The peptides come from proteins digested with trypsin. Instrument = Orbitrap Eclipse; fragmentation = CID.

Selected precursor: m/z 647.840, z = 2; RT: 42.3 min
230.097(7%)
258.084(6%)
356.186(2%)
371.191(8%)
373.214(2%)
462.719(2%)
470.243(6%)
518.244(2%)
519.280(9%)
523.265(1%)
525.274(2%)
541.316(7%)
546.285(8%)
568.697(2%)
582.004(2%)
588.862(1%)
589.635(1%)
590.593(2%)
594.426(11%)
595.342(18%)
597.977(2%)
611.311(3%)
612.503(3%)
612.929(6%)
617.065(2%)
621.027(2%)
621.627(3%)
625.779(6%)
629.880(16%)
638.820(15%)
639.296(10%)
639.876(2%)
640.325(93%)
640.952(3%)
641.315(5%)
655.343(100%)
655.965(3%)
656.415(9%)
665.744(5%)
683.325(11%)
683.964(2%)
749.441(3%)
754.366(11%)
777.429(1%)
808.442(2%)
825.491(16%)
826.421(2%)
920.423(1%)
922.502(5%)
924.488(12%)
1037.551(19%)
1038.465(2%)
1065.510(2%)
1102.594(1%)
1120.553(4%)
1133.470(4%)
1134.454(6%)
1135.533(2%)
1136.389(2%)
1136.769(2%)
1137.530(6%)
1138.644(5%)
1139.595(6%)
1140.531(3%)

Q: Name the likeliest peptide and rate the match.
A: [+304.2071]-GYDPANPTR (prob. 0.99)

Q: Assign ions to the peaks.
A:
y3-NH3	356.19
y3	373.21
y4-NH3	470.24
parent-H2O++	638.82
b3	640.33
y6	655.34
b5	808.44
b8	1120.55